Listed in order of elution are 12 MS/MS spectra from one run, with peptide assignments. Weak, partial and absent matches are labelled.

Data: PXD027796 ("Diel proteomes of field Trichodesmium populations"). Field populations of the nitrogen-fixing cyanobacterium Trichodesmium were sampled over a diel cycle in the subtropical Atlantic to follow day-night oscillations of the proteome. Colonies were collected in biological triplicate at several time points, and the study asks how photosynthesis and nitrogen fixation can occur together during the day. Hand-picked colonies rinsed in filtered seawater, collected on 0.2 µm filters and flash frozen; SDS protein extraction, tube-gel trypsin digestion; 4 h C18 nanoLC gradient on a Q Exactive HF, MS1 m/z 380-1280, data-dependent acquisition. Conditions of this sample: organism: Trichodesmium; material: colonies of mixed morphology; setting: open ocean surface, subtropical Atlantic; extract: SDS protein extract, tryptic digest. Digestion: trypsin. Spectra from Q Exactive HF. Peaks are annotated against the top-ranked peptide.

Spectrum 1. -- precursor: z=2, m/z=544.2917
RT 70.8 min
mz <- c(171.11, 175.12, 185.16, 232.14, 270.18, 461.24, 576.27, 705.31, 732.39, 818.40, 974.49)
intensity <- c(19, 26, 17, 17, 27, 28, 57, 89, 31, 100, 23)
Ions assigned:
175.12 → y1 +R
576.27 → y5
705.31 → y6 +E
818.40 → y7 +I
974.49 → y9 +GV
171.11 → b2 +LG
270.18 → b3 +V
Sequence: LGVIED[+14.0157]SANR
P(correct): 0.60
Not ruled out: LGVIEDSANR[+14.0157], 0.25; another sequence or form, 0.15
Neutral mass: 1086.569 Da

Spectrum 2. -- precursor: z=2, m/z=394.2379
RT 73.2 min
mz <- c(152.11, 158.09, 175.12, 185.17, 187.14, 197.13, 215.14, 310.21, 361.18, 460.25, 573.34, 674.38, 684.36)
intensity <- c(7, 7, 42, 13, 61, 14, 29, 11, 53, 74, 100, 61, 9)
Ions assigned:
175.12 → y1 +R
361.18 → y3 +GE
460.25 → y4 +V
573.34 → y5 +L
674.38 → y6 +T
215.14 → b2 +LT
158.09 → y1-NH3
197.13 → b2-H2O
310.21 → b3-H2O
187.14 → a2
Sequence: LTLVGER
P(correct): 0.98
Modifications: none; Neutral mass: 786.461 Da

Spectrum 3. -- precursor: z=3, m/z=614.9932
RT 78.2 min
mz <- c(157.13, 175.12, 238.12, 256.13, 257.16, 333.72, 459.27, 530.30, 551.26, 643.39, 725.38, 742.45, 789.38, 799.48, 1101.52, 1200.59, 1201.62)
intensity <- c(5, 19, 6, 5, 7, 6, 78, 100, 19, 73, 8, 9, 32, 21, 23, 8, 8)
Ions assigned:
175.12 → y1 +R
459.27 → y5
530.30 → y6 +A
643.39 → y7 +I
742.45 → y8 +V
799.48 → y9 +G
789.38 → b7
1101.52 → b11
551.26 → b11²⁺
1200.59 → b12 +V
257.16 → y2-NH3
725.38 → b7-CH4SO
238.12 → internal-PAS-H2O
256.13 → internal-PAS
Sequence: VMM[+15.9949]RPASPGTGVIAGGAVR
P(correct): 0.45
Not ruled out: VM[+15.9949]MRPASPGTGVIAGGAVR, 0.40; VMMRP[+15.9949]ASPGTGVIAGGAVR, 0.05; another sequence or form, 0.10
Neutral mass: 1841.958 Da

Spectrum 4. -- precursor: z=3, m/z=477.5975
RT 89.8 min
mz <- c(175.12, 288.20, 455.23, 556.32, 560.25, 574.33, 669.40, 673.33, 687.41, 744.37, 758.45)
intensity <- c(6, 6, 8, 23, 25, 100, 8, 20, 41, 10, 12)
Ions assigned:
175.12 → y1 +R
288.20 → y2 +L
574.33 → y5 +GTQ
687.41 → y6 +L
758.45 → y7 +A
560.25 → b4
673.33 → b5 +L
744.37 → b6 +A
556.32 → y5-H2O
669.40 → y6-H2O
Sequence: KE[+14.0157]QC[+57.0215]LALGTQLR
P(correct): 0.65
Not ruled out: K[+14.0157]EQC[+57.0215]LALGTQLR, 0.20
Neutral mass: 1429.771 Da

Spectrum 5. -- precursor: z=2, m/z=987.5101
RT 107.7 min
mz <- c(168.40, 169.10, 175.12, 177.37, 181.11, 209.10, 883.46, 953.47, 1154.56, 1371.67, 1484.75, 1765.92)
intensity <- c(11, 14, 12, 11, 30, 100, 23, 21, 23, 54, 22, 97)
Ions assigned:
175.12 → y1 +R
1371.67 → y12
1484.75 → y13 +L
1765.92 → y16 +PAI
209.10 → b2 +HA
181.11 → a2
169.10 → internal-AP
Sequence: HAPAILAFSNPSTNSYKR
P(correct): 0.55
Not ruled out: another sequence or form, 0.45
Neutral mass: 1973.006 Da

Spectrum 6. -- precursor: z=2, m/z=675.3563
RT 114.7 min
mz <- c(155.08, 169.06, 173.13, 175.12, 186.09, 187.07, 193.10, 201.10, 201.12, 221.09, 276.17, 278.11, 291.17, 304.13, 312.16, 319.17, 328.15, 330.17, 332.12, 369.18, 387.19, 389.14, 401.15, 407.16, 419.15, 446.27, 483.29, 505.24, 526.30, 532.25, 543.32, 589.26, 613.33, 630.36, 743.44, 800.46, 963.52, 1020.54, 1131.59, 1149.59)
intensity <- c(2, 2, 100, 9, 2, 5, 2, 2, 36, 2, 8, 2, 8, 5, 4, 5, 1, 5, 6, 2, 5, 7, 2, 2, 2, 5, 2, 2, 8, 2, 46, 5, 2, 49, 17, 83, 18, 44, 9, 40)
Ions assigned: nothing assigned
Sequence: none found
Neutral mass: 1348.698 Da

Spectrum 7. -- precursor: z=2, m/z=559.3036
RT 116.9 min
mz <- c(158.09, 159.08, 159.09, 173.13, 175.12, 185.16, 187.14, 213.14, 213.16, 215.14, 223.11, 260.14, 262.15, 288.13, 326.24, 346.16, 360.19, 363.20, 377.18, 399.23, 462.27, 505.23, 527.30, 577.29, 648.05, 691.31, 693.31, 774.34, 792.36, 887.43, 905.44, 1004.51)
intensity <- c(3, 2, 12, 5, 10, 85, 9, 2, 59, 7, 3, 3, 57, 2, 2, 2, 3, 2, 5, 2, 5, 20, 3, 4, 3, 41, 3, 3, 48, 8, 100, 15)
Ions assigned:
175.12 → y1 +R
693.31 → y5
792.36 → y6 +V
905.44 → y7 +I
1004.51 → y8 +V
213.16 → b2 +LV
326.24 → b3 +I
158.09 → y1-NH3
887.43 → y7-H2O
185.16 → a2
Sequence: LVIVE[+14.0157]SC[+57.0215]QR
P(correct): 0.70
Not ruled out: IVLSGSTGNNR, 0.05; another sequence or form, 0.25
Neutral mass: 1116.593 Da

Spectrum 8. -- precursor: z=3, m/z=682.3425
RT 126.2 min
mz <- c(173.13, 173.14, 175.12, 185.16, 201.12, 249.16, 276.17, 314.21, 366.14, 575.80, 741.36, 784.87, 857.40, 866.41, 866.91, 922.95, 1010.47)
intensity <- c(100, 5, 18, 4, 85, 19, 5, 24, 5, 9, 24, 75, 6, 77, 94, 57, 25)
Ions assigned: nothing assigned
Sequence: unassigned
Neutral mass: 2044.006 Da

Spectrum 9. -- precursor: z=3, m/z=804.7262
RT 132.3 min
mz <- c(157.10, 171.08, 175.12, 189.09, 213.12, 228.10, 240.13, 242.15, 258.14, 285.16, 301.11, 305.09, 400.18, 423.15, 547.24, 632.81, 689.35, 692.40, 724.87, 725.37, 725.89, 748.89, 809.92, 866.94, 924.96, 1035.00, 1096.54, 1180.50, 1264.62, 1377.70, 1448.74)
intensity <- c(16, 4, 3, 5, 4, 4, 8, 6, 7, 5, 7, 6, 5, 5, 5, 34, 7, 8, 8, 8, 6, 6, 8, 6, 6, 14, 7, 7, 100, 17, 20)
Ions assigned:
1264.62 → y12
632.81 → y12²⁺
1377.70 → y13 +L
689.35 → y13²⁺
1448.74 → y14 +A
724.87 → y14²⁺
240.13 → internal-SLG-H2O
258.14 → internal-SLG
285.16 → internal-IGN
400.18 → internal-DIGN
725.37 → y14²⁺ isotope
Sequence: WDSLGEYLALACSLEDIGNKSK
P(correct): 0.60
Not ruled out: another sequence or form, 0.40
Neutral mass: 2411.157 Da

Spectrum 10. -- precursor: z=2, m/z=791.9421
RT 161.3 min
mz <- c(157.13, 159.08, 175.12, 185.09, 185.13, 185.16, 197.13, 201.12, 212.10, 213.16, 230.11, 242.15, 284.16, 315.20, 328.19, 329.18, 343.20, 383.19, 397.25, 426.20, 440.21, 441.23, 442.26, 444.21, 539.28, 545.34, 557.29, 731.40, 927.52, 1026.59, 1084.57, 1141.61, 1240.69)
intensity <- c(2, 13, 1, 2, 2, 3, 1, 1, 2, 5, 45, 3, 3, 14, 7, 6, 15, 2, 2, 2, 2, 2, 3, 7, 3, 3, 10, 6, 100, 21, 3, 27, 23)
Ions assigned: nothing assigned
Sequence: no reliable match
Neutral mass: 1581.870 Da

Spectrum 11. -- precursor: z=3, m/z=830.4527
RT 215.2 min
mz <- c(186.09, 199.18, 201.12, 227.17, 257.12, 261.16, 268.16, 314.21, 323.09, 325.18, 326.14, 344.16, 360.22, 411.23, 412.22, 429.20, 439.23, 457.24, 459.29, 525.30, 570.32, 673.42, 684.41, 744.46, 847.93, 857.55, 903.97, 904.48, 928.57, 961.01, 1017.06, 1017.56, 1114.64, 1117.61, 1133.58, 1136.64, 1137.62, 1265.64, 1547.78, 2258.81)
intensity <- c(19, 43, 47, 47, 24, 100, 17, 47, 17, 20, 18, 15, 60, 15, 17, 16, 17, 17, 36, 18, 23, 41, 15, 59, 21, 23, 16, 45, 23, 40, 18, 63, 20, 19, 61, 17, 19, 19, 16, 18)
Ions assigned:
261.16 → y2 +NK
360.22 → y3 +V
459.29 → y4 +V
673.42 → y6 +TL
744.46 → y7 +A
857.55 → y8 +L
928.57 → y9 +A
1114.64 → y11 +GE
903.97 → y17²⁺
1017.06 → y19²⁺ +LI
257.12 → b3 +AGQ
344.16 → b4 +S
457.24 → b5 +L
570.32 → b6 +L
1133.58 → b11
326.14 → b4-H2O
439.23 → b5-H2O
186.09 → internal-GQ
199.18 → internal-LL-CO
201.12 → internal-SL
227.17 → internal-LL
314.21 → internal-SLL
429.20 → internal-IEGE
Sequence: AGQSLLIIAEDIEGEALATLVVNK and a sodium ion in place of a proton (+21.982 Da), position not fixed by the fragments
P(correct): 0.90
Neutral mass: 2488.336 Da

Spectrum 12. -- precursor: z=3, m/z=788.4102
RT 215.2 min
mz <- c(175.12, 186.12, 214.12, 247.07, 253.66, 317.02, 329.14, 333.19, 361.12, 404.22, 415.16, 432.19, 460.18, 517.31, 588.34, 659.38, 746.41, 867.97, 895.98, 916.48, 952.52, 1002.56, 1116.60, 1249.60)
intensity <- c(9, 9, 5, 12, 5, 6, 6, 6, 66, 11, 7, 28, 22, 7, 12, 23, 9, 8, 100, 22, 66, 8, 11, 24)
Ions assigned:
175.12 → y1 +R
333.19 → y3 +SA
404.22 → y4 +A
517.31 → y5 +I
588.34 → y6 +A
659.38 → y7 +A
916.48 → y9 +EQ
746.41 → y14²⁺
895.98 → y17²⁺ +GLE
952.52 → y18²⁺ +I
1116.60 → y21²⁺ +DNV
247.07 → b2 +MD
361.12 → b3 +N
460.18 → b4 +V
1249.60 → b11
432.19 → a4
186.12 → internal-NV-CO
214.12 → internal-NV
329.14 → internal-DNV
Sequence: MDNVIGLEIIEVVEQAAIASAR plus a sodium ion in place of a proton (+21.982 Da), site not determined
P(correct): 0.90
Neutral mass: 2362.209 Da